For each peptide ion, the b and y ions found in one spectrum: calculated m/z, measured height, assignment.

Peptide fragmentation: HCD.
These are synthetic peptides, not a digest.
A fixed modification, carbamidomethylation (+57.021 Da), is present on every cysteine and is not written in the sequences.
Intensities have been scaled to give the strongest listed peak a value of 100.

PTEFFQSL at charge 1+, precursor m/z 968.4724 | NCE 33
132.102 7 y1+
199.108 37 b2+
219.134 4 y2+
328.150 100 b3+
347.193 9 y3+
475.219 100 b4+
494.261 4 y4+
622.287 29 b5+
750.346 15 b6+
837.378 8 b7+

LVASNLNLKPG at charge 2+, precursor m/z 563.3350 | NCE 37
173.092 100 y2+
213.160 93 b2+
284.197 11 b3+
301.187 42 y3+
371.229 3 b4+
414.271 5 y4+
485.272 5 b5+
528.314 11 y5+
598.356 3 b6+
641.398 7 y6+
712.399 7 b7+
755.441 5 y7+
842.473 11 y8+
913.510 36 y9+
1012.579 4 y10+

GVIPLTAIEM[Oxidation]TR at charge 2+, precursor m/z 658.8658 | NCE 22
157.097 2 b2+
270.181 10 b3+
524.279 100 y9++
552.245 2 y4+
580.821 13 y10++
652.403 1 b7+
665.329 3 y5+
736.366 4 y6+
837.413 5 y7+
950.498 1 y8+
1047.550 23 y9+

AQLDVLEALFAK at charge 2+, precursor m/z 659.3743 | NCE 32
147.113 4 y1+
200.103 100 b2+
218.150 8 y2+
313.187 9 b3+
365.218 19 y3+
428.214 7 b4+
478.302 11 y4+
527.282 3 b5+
549.340 16 y5+
678.382 20 y6+
791.466 35 y7+
890.535 17 y8+
1005.562 37 y9+
1118.646 50 y10+

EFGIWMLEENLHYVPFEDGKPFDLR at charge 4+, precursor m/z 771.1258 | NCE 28
175.119 5 y1+
277.118 12 b2+
288.203 100 y2+
324.179 3 y5++
334.140 34 b3+
403.230 2 y3+
416.737 7 y7++
447.224 11 b4+
474.251 4 y8++
633.303 5 b5+
647.351 55 y5+
660.833 44 y11++
692.678 4 y17+++
710.367 7 y12++
735.692 15 y18+++
764.344 3 b6+
773.387 41 y19+++
791.899 6 y13++
817.067 42 y20+++
832.468 9 y7+
860.428 14 y14++
879.093 64 y21+++
916.788 3 y22+++
916.970 3 y15++
935.795 8 y23+++
947.495 7 y8+
973.992 4 y16++
1038.513 7 y17++
1076.537 4 y9+
1103.034 14 y18++
1159.576 24 y19++
1223.605 3 y10+
1225.096 7 y20++
1320.658 18 y11+

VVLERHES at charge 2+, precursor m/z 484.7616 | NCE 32
106.050 1 y1+
199.144 18 b2+
367.719 2 b6++
372.151 3 y3+
385.693 13 y6++
432.240 4 b7++
435.227 15 y7++
528.253 8 y4+
597.372 4 b5+
657.295 22 y5+
734.431 4 b6+
770.379 100 y6+
869.448 21 y7+